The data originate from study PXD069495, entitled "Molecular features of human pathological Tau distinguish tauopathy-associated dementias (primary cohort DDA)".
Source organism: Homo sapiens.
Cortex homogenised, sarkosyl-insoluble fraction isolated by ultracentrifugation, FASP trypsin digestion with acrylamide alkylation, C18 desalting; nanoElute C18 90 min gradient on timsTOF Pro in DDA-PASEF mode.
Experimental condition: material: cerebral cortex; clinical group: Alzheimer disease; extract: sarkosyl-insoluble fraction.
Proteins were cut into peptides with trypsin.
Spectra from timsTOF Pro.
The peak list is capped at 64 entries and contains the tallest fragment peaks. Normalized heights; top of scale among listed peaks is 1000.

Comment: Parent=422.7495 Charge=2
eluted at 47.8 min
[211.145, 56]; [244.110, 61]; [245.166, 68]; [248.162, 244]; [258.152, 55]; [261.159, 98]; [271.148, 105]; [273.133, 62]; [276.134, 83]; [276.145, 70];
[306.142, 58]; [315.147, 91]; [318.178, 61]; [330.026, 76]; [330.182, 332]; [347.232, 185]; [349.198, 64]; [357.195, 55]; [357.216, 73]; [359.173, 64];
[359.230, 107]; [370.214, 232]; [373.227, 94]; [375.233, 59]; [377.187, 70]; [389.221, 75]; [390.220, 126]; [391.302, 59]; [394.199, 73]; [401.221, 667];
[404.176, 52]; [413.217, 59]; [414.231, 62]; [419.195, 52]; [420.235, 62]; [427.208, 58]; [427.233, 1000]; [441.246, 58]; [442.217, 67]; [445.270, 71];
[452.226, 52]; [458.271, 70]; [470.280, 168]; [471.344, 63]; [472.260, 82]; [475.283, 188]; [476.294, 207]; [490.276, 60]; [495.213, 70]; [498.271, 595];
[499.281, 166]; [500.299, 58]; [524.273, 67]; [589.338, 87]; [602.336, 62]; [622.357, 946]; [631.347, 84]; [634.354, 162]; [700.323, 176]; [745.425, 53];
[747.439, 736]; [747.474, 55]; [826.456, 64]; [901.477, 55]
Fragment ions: 475.283 -> y4 | 370.214 -> b4 | 441.246 -> b5 +A | 414.231 -> precursor-NH3++
Peptide call: AAQVAKEK
Match confidence: about even
Other contenders: AVQAAGVTK - less likely
Different peptides fit this precursor.